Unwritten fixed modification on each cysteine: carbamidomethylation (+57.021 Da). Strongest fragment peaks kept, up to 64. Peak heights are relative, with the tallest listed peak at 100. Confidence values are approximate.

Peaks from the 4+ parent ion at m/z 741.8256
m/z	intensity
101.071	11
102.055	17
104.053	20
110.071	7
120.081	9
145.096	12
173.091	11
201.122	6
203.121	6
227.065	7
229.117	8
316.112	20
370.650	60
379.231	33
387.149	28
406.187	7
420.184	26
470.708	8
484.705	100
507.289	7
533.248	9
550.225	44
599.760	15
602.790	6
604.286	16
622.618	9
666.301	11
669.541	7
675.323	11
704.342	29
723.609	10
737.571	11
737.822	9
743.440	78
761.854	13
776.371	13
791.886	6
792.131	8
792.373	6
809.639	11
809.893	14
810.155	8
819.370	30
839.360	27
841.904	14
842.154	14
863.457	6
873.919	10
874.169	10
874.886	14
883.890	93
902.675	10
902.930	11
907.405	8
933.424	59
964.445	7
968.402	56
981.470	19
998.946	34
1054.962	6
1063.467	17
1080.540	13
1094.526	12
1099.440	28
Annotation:
533.25 y_4
604.29 y_5 +A
675.32 y_6 +A
776.37 y_7 +T
907.41 y_8 +M
704.34 y_12++
761.85 y_13++ +D
819.37 y_14++ +D
883.89 y_15++ +E
933.42 y_16++ +V
622.62 y_16+++
998.95 y_17++ +M
666.30 y_17+++
1063.47 y_18++ +E
370.65 b_6++
839.36 b_7 +V
420.18 b_7++
968.40 b_8 +E
484.71 b_8++
1099.44 b_9 +M
550.23 b_9++
599.76 b_10++ +V
874.89 y_15-H2O++
737.57 prec-NH3++++
145.10 int(TA-CO)
173.09 int(TA)
201.12 int(VE-CO)
229.12 int(VE)
102.06 immonium E
104.05 immonium M
110.07 immonium H
737.82 prec-NH3++++ iso1
Candidates:
- HREDSDVEMVEDDSRKEMTAACTPR: firm
Mods: only the fixed ones; Elemental formula: C116H190N38O47S3; Theoretical neutral mass: 2963.2808 Da; Mass error: -2.5 ppm; Matched intensity: 66%; Bond coverage: 13 of 24; Residues whose order the peaks leave open: H1-D6, S14-E17, C22-R25

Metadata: The sample material stems from Homo sapiens. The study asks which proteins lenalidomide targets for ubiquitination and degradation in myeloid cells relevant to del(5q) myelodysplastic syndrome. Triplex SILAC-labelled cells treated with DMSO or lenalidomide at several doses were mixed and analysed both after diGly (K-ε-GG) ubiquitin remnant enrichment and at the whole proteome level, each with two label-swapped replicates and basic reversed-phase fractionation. Recorded for this sample: extract: whole proteome; method: triplex SILAC (light/medium/heavy), basic reversed-phase fractionation, Q Exactive; silac mix: light lenalidomide 1 uM, medium lenalidomide 10 uM, heavy DMSO; fraction: 06. The digest was prepared with trypsin. Acquired with HCD fragmentation.